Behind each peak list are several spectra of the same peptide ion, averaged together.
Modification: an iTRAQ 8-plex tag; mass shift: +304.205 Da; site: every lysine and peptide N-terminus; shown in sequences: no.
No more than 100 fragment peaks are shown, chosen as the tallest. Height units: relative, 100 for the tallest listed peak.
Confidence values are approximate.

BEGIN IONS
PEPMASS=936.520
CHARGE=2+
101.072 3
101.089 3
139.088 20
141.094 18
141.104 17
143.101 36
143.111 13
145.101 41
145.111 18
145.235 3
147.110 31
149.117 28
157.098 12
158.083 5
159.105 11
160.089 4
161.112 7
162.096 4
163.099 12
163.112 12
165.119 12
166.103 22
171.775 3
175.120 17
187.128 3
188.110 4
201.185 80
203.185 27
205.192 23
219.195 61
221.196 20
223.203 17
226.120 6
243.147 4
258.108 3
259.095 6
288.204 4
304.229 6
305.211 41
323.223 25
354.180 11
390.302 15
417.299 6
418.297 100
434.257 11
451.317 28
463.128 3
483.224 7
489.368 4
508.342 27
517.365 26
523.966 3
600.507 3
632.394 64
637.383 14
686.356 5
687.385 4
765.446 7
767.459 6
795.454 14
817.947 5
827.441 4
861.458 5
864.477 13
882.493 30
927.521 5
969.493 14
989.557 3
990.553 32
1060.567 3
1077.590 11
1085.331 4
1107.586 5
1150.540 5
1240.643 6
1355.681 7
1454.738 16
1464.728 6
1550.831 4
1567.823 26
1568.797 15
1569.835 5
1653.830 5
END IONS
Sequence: IVDYSPQQEGK
Match probability: 99%
Other candidates: none
PTMs: only the fixed ones; Calculated monoisotopic mass: 1871.0250 Da; Explained intensity: 39%
Fragment annotation: 101.072 is immonium Q, 305.211 is cleaved tag, 354.180 is int. PQQ, 390.302 is a1, 418.297 is b1, 451.317 is y1, 483.224 is int. PQQE, 489.368 is a2, 508.342 is y2, 517.365 is b2, 632.394 is b3, 637.383 is y3, 765.446 is y4, 767.459 is a4, 795.454 is b4, 864.477 is b5-H2O, 882.493 is b5, 927.521 is precursor-H2O++, 990.553 is y6, 1060.567 is y7-NH3, 1077.590 is y7, 1107.586 is b7, 1240.643 is y8, 1355.681 is y9, 1454.738 is y10

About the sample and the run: Sampled organism(s): Escherichia coli. Fragmentation | HCD.